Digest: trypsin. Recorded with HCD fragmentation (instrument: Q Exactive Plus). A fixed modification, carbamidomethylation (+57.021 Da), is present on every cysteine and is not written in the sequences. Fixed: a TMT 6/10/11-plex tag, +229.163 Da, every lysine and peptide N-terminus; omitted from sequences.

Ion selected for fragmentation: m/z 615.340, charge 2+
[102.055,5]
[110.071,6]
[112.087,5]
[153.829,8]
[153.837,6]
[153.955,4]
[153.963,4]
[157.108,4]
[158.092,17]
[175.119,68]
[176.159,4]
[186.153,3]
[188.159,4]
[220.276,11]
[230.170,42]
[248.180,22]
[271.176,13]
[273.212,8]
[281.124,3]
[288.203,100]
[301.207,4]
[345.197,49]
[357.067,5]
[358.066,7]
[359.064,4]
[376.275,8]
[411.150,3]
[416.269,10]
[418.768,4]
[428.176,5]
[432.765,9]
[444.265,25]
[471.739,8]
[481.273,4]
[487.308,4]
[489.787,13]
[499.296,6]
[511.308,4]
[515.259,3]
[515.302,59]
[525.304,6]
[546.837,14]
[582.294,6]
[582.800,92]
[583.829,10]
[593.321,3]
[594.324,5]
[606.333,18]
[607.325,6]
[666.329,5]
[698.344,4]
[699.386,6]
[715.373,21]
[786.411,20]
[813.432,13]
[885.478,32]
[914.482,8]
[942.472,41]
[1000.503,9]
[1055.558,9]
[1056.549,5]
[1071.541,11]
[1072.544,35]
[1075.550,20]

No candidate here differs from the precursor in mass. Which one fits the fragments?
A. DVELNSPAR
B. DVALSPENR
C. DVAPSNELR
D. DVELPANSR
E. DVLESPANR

Answer: C
Matching the b and y ions to the spectrum gives 6 for A, 9 for B, 12 for C, 6 for D and 6 for E.

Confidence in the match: 99%
Matched peaks:
immonium E: 102.055
immonium R-NH3: 112.087
y1-H2O: 157.108
y1-NH3: 158.092
y1: 175.119
cleaved tag: 230.170
y2-NH3: 271.176
y2: 288.203
b1: 345.197
a2: 416.269
int. PSNE: 428.176
b2: 444.265
a3: 487.308
b3: 515.302
precursor-H2O++: 606.333
y6-NH3: 698.344
b5: 699.386
y6: 715.373
y7: 786.411
b6: 813.432
y8: 885.478
a7: 914.482
b7: 942.472
b8: 1055.558